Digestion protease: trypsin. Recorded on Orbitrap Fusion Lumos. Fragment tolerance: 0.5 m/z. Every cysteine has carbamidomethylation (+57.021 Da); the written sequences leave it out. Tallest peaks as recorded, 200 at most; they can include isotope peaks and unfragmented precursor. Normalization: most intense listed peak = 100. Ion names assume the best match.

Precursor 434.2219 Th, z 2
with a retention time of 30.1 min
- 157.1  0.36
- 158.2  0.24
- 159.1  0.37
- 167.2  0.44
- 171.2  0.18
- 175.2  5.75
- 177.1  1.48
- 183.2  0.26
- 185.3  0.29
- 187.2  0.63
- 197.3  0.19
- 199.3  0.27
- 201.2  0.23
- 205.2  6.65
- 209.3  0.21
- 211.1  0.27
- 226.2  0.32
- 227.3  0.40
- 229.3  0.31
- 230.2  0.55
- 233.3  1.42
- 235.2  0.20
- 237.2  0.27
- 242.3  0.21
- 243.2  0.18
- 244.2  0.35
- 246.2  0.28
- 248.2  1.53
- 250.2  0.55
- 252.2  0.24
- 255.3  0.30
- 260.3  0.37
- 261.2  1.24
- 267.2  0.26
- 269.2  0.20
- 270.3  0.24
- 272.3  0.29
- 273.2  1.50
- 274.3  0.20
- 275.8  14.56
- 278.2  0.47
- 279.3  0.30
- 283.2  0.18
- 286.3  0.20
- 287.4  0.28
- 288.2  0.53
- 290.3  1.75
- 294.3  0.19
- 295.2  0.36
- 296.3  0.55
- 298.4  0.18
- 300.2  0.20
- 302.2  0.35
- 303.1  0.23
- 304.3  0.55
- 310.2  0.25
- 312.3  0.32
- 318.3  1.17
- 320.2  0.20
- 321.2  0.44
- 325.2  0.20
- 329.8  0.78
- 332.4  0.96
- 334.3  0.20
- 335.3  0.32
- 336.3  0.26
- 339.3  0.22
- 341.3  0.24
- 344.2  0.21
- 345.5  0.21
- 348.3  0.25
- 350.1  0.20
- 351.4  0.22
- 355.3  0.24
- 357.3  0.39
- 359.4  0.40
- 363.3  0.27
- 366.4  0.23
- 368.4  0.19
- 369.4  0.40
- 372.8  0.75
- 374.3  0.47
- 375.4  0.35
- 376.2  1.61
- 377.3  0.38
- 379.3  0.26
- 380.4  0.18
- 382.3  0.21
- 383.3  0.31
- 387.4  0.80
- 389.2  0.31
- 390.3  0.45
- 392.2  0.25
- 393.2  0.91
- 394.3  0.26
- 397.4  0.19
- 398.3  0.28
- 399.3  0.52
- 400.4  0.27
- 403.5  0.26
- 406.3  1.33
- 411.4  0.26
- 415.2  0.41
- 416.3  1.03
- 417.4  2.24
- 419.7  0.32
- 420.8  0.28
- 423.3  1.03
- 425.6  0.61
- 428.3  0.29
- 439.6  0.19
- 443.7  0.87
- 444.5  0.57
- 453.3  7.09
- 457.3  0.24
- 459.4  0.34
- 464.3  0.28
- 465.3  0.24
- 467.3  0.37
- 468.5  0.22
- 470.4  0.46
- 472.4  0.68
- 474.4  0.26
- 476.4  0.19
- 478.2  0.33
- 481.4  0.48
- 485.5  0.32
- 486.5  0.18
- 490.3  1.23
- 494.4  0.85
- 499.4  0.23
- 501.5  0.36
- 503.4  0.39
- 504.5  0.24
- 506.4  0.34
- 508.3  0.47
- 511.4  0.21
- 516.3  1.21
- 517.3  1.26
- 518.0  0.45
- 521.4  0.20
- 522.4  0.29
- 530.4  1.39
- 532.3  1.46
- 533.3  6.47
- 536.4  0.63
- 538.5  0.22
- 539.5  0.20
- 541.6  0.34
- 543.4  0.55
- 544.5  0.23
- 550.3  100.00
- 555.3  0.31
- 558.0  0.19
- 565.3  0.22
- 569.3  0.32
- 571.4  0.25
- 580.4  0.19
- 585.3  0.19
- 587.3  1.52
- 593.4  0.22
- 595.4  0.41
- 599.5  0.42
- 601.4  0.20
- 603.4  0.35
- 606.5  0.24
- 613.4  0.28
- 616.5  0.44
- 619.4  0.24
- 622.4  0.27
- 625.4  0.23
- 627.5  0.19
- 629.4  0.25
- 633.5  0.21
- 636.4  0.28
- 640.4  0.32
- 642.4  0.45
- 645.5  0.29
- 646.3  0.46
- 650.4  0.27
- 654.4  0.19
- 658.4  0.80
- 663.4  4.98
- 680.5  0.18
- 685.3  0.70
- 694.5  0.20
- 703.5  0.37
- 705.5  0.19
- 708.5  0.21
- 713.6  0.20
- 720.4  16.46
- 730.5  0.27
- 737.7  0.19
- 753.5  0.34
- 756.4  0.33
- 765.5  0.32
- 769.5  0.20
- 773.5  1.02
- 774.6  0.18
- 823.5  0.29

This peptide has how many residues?
7 residues long.

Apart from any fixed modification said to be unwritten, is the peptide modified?
No, none to report.

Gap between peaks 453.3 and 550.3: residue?
Gap of 97.0 observed, consistent with residue mass 97.1 for proline (P).

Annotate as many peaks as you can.
175.2 (y1), 205.2 (b2), 275.8 (y4^2), 453.3 (y3), 533.3 (y4-NH3), 550.3 (y4), 663.4 (y5), 720.4 (y6)

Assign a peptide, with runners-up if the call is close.
FGIPYDR (very strong)

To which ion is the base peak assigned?
The annotation at m/z 550.3 is y4, which stands for the last 4 residues (PYDR), charge 1+.